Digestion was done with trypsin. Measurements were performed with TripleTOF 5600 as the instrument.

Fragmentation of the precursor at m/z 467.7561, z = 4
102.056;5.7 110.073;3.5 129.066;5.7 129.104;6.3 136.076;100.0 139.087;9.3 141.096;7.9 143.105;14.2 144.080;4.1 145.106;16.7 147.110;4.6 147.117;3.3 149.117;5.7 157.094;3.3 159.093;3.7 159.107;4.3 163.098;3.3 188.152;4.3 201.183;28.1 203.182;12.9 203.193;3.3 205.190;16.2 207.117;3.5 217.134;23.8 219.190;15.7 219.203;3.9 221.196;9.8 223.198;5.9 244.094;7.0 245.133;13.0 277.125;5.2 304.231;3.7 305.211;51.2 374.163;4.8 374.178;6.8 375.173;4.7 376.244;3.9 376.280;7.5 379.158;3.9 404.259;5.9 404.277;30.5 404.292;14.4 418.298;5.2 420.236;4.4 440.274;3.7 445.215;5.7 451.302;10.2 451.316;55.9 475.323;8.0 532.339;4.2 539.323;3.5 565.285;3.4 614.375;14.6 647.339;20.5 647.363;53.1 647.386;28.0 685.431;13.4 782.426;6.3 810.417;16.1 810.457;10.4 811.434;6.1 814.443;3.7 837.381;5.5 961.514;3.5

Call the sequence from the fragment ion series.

The precursor at m/z 467.7561 with charge 4+ has a neutral mass of 1866.995 Da.

Here is the y series, read from the C-terminus and starting from water plus a proton (19.018):
y1 451.316: +432.298 = K(+304.21)
y2 614.375: +163.059 = Y
y3 685.431: +71.056 = A
From the last y ion to the whole peptide (MH+): 1182.57 = unidentified residues

The b ions, taken from the N-terminus, build up from a proton (1.007):
b1 404.277: +403.270 = V with the terminal +304.21
b2 475.323: +71.046 = A
b3 532.339: +57.016 = G
b4 647.363: +115.024 = D
b5 810.417: +163.054 = Y

b 810.417 plus y 685.431 differs from the neutral mass plus two protons by 373.16 = unidentified residues

Putting the steps together: [iTRAQ8plex]-VAGDY[373.16]AYK[iTRAQ8plex]. This is not a full sequence.

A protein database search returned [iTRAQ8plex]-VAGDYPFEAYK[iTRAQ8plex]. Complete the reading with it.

Gap 373.16 -> PFE (373.164)
The whole peptide comes to 1866.998 Da, against 1866.995 measured.

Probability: 0.99
Assignments: 102.056 -> immonium E, 136.076 -> immonium Y, 244.094 -> internal-AGD, 305.211 -> intact tag, 376.280 -> a(1), 404.277 -> b(1), 451.316 -> y(1), 475.323 -> b(2), 532.339 -> b(3), 614.375 -> y(2), 647.363 -> b(4), 685.431 -> y(3), 782.426 -> a(5), 810.417 -> b(5), 814.443 -> y(4), 961.514 -> y(5)